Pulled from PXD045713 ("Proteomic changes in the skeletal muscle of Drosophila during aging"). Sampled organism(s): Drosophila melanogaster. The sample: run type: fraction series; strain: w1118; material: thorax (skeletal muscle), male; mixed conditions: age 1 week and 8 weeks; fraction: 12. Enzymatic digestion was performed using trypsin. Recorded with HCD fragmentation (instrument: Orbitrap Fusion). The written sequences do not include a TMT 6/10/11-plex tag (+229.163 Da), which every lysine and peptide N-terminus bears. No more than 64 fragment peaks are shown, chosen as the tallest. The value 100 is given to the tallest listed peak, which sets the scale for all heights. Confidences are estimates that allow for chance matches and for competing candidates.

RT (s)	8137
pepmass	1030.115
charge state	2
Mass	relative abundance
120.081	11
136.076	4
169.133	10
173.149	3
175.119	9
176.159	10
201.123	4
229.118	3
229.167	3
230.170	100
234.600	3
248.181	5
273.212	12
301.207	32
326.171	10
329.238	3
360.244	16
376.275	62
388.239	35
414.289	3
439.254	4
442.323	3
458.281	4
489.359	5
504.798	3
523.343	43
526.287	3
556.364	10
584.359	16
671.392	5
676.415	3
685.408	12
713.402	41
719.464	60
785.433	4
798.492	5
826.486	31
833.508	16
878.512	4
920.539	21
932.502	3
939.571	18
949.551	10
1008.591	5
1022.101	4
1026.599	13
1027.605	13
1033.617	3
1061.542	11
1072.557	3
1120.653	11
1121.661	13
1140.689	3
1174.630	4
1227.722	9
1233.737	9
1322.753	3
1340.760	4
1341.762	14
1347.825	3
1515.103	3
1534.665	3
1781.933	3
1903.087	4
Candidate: ASPVELLSLSNPVFK
Reliability: 99%
Chemical formula: C90[13C]8H161N19[15N]2O26; Matched intensity: 79%; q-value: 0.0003; Observed mass: 2058.215 Da; Order not fixed by the main ion series: P3-V4, P12-V13
Matched peaks: 120.081 imm(F); 201.123 internal LS; 229.118 internal VE; 230.170 whole tag; 273.212 a(1); 301.207 b(1); 326.171 internal PVE; 360.244 a(2); 376.275 y(1); 388.239 b(2); 439.254 internal PVEL; 523.343 y(2); 556.364 a(4); 584.359 b(4); 685.408 a(5); 713.402 b(5); 719.464 y(4); 798.492 a(6); 826.486 b(6); 833.508 y(5); 920.539 y(6); 939.571 b(7); 1008.591 b(8)-H2O; 1026.599 b(8); 1027.605 b(8) isotope; 1033.617 y(7); 1120.653 y(8); 1121.661 y(8) isotope; 1233.737 y(9); 1322.753 b(11)-H2O; 1340.760 b(11)